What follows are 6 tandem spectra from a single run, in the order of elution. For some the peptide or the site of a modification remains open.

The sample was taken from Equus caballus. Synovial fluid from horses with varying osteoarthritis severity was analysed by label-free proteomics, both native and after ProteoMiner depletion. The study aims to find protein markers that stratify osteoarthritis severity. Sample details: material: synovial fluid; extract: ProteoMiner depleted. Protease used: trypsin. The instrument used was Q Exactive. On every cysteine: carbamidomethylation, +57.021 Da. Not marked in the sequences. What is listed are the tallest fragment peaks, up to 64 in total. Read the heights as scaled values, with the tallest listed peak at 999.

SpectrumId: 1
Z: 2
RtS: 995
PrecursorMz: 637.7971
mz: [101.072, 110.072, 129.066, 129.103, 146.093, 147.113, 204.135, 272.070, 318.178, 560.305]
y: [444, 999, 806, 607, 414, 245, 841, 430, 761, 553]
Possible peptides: {"QCTSTHLENGK": 0.90}
PTMs: only the fixed ones | Molecular formula: C50H83N17O20S | Matched intensity: 80% | Residues whose order the peaks leave open: Q1-H6, L7-E8
Identified fragments: a1 = 101.072, immonium H = 110.072, y1-H2O = 129.103, y1 = 147.113, y2 = 204.135, b2-NH3 = 272.070, y3 = 318.178, y5 = 560.305

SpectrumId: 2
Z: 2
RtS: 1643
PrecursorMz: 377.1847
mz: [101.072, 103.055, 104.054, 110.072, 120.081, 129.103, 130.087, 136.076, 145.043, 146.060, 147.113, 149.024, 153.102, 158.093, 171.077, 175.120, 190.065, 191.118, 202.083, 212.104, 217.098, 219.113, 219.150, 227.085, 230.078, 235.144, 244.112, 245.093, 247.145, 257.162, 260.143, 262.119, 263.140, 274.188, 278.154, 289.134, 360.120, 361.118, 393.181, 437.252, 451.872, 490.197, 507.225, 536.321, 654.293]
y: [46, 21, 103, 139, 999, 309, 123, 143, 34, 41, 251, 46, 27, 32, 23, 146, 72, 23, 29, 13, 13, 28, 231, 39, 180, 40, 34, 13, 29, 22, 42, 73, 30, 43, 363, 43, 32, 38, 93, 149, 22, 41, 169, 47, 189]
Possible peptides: not identified

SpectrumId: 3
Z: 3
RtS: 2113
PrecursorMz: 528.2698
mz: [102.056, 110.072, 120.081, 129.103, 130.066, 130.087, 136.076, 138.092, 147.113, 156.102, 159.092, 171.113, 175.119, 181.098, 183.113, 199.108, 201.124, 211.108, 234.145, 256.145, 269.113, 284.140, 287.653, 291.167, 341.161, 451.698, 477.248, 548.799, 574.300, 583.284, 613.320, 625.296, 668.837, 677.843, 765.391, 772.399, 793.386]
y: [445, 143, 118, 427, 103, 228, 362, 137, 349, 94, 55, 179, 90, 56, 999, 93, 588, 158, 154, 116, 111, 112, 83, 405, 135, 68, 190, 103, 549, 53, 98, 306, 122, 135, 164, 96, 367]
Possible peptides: {"EVEERPAPTPWGSK": 0.99}
PTMs: none | Molecular formula: C70H107N19O23 | Matched intensity: 69% | Residues whose order the peaks leave open: E1-V2, R5-A7, P8-T9
Identified fragments: a1 = 102.056, y1-H2O = 129.103, y1-NH3 = 130.087, y1 = 147.113, immonium W = 159.092, int. PT-CO = 171.113, int. PT-H2O = 181.098, int. PT = 199.108, a2 = 201.124, b2-H2O = 211.108, y2 = 234.145, int. PW-CO = 256.145, int. PW = 284.140, y5^2 = 287.653, y3 = 291.167, int. PWG = 341.161, y4 = 477.248, y10^2 = 548.799, y5 = 574.300, y11^2 = 613.320, b5-H2O = 625.296, y12-H2O^2 = 668.837, y12^2 = 677.843, y7 = 772.399, b7-H2O = 793.386

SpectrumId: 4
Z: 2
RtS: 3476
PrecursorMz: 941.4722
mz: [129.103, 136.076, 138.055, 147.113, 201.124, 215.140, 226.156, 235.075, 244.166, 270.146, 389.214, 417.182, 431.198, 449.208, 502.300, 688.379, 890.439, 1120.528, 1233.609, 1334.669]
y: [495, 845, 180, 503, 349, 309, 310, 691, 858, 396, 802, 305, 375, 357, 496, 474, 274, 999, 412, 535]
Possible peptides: {"VTSM(ox)LTITESDWLNQK": 0.99}
PTMs: oxidation on M4 | Molecular formula: C81H132N20O29S | Matched intensity: 74% | Residues whose order the peaks leave open: V1-T2, S3-L5, T8-E9, S10-D11, N14-Q15
Identified fragments: y1-H2O = 129.103, y1 = 147.113, b2 = 201.124, int. LT = 215.140, int. SM(ox) = 235.075, b3-H2O = 270.146, y3 = 389.214, b4-H2O = 417.182, int. TSM(ox)L = 449.208, y4 = 502.300, y5 = 688.379, y7 = 890.439, y9 = 1120.528, y10 = 1233.609, y11 = 1334.669

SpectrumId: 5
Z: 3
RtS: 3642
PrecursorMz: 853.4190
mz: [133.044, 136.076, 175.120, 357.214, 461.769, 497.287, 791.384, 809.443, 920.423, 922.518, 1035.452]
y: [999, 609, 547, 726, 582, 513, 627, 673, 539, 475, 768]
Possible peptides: {"AWRPALNLAALDCADEANTAVCR": 0.90}
PTMs: only the fixed ones | Molecular formula: C107H172N34O35S2 | Matched intensity: 81% | Residues whose order the peaks leave open: A1-N7, A10-A14, A17-C22
Identified fragments: immonium C(cam) = 133.044, y1 = 175.120, b8^2 = 461.769, b9^2 = 497.287, y7 = 791.384, b7 = 809.443, y8 = 920.423, b8 = 922.518, y9 = 1035.452

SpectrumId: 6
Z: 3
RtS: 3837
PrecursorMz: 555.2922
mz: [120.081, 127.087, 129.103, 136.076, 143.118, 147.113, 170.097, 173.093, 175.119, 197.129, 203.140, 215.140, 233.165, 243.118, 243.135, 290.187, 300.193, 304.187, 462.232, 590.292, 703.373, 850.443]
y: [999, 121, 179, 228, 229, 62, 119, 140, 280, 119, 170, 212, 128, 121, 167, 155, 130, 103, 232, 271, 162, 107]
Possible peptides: {"LELEETVFLQATDR": 0.90}
PTMs: none | Molecular formula: C73H118N18O26 | Matched intensity: 58% | Residues whose order the peaks leave open: L1-E2, L3-V7, A11-D13
Identified fragments: immonium F = 120.081, int. AT = 173.093, y1 = 175.119, a2 = 215.140, b2 = 243.135, y4 = 462.232, y5 = 590.292, y6 = 703.373, y7 = 850.443